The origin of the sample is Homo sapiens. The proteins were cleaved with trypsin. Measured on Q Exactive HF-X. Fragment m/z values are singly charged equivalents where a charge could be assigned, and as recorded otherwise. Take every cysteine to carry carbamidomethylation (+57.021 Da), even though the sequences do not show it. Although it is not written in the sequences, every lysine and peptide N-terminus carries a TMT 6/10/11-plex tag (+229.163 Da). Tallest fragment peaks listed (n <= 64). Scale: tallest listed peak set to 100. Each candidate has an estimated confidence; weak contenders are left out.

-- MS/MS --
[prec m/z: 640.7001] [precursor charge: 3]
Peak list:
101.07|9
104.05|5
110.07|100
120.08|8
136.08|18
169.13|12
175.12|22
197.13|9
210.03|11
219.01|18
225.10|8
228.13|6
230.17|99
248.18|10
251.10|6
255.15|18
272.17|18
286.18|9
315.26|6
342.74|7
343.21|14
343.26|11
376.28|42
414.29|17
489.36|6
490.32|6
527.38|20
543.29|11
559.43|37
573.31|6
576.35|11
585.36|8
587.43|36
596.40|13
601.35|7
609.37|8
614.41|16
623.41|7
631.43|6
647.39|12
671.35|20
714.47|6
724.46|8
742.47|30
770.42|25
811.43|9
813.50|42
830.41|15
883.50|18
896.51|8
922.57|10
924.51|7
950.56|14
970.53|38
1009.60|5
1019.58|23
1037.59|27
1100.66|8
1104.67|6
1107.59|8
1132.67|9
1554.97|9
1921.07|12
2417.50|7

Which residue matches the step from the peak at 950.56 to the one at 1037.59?
The observed gap, 87.03, agrees with the residue mass of serine (S), 87.03.

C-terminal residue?
Residue: arginine (R).

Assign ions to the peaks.
175.12  y1
272.17  y2
343.21  y3
543.29  y5
671.35  y6
770.42  y7
883.50  y8
970.53  y9
1107.59  y10
343.26  b1
414.29  b2
527.38  b3
614.41  b4
742.47  b5
813.50  b6
950.56  b7
1037.59  b8
255.15  y2-NH3
596.40  b4-H2O
724.46  b5-H2O
1019.58  b8-H2O
1132.67  b9-H2O
315.26  a1
714.47  a5
922.57  a7
1009.60  a8
225.10  int. HS
228.13  int. VQ
101.07  imm Q
110.07  imm H
230.17  whole tag

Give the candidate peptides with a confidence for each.
LALSQAHSLVQAEAPR (confidence 0.99)

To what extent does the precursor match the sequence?
The calculated m/z equals 640.7003; accordingly, the error equals -0.4 ppm.

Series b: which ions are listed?
b1, b2, b3, b4, b5, b6, b7 and b8.

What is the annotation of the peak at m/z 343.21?
m/z 343.21 corresponds to y3, i.e. the last 3 residues (APR), charge 1+.